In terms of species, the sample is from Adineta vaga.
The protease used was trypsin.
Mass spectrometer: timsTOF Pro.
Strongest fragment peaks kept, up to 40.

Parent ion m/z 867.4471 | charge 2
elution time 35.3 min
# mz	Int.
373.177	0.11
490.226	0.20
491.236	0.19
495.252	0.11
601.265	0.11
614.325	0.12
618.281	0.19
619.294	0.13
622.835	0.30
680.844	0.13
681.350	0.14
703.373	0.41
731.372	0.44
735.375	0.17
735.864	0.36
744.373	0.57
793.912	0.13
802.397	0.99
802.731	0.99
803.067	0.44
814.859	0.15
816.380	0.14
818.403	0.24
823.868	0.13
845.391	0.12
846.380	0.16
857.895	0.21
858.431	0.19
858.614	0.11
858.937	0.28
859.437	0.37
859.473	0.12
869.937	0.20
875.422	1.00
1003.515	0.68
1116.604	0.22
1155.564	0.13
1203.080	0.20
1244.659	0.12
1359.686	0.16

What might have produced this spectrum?
FVQDQLKGDNATELR, 99%

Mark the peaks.
703.373 -> y6, 818.403 -> y7, 875.422 -> y8, 1003.515 -> y9, 1116.604 -> y10, 1244.659 -> y11, 622.835 -> y11²⁺, 1359.686 -> y12, 744.373 -> y13²⁺, 793.912 -> y14²⁺, 490.226 -> b4, 618.281 -> b5, 731.372 -> b6, 859.473 -> b7, 614.325 -> y11-NH3²⁺, 735.375 -> y13-H2O²⁺, 735.864 -> y13-NH3²⁺, 601.265 -> b5-NH3, 858.431 -> prec-H2O²⁺, 858.937 -> prec-NH3²⁺, 859.437 -> prec-NH3²⁺+i

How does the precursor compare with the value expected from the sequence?
Calculated m/z 867.4445 implies an error of +3.0 ppm.